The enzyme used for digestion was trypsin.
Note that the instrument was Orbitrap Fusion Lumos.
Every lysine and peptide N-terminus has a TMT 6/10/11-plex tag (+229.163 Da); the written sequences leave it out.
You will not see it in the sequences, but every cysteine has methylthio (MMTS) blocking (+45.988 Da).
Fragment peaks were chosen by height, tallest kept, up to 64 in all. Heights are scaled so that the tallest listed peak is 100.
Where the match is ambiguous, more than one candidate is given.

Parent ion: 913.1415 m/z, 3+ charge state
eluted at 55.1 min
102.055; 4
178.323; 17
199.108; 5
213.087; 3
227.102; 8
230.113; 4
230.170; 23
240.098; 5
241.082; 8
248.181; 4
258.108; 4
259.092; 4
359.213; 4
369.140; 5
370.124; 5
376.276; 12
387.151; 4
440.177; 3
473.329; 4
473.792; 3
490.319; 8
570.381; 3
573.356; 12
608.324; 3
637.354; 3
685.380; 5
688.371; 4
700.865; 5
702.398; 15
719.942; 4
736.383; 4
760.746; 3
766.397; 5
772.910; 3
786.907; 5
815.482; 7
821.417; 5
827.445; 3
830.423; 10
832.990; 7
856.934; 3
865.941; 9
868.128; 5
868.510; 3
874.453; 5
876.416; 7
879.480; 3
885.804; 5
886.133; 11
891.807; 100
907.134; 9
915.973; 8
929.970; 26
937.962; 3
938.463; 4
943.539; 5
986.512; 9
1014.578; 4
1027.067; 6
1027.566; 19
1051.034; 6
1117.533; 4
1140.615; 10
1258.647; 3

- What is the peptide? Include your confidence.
  EISERLEEAGGATSAQIEM[+15.9949]NK
Assignment confidence: 0.99

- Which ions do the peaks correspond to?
  E immonium at 102.06, int(GAT) at 230.11, whole tag at 230.17, int(EAG-H2O) at 240.10, int(EAG) at 258.11, b1 at 359.21, y1 at 376.28, int(EEAG) at 387.15, y2 at 490.32, y3-CH4SO at 573.36, b8++ at 608.32, y3 at 637.35, b4 at 688.37, b11++ at 700.87, y4-CH4SO at 702.40, b12++ at 736.38, y4 at 766.40, b13++ at 786.91, y5-CH4SO at 815.48, b14-H2O++ at 821.42, b5-NH3 at 827.45, b14++ at 830.42, b15-H2O++ at 856.93, b15++ at 865.94, y5 at 879.48, prec-CH4SO+++ at 891.81, prec-H2O+++ at 907.13, b16++ at 929.97, y16-H2O++ at 938.46, y6-CH4SO at 943.54, b17++ at 986.51, y7-CH4SO at 1014.58, b18++ at 1051.03